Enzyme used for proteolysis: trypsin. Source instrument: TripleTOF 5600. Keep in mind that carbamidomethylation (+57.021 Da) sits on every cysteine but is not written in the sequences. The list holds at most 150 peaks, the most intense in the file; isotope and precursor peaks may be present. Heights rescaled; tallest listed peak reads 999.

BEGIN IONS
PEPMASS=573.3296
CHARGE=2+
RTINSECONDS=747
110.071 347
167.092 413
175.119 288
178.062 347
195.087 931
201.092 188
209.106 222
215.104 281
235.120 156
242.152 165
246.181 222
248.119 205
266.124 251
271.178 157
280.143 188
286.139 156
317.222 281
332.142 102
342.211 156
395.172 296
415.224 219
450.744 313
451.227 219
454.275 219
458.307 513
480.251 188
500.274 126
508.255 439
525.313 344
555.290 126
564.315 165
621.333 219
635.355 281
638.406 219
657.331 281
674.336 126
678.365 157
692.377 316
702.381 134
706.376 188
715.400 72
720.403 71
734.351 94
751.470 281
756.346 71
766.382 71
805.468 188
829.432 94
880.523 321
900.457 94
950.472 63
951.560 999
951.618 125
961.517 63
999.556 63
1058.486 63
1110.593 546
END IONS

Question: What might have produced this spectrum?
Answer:
1. GHAELIAHAVK (confidence 90%)

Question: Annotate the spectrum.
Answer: 246.181 (y2); 317.222 (y3); 454.275 (y4); 525.313 (y5); 638.406 (y6); 751.470 (y7); 880.523 (y8); 951.560 (y9); 195.087 (b2); 266.124 (b3); 395.172 (b4); 508.255 (b5); 621.333 (b6); 692.377 (b7); 829.432 (b8); 415.224 (b8^2); 900.457 (b9); 450.744 (b9^2); 999.556 (b10); 500.274 (b10^2); 248.119 (b3-18); 674.336 (b7-18); 167.092 (a2); 480.251 (a5); 564.315 (precursor-18^2); 209.106 (internal HA); 280.143 (internal AHA); 451.227 (internal HAEL); 110.071 (immonium H)

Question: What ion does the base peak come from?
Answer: Identity of m/z 951.560: y9 - the last 9 residues (AELIAHAVK), charge 1+.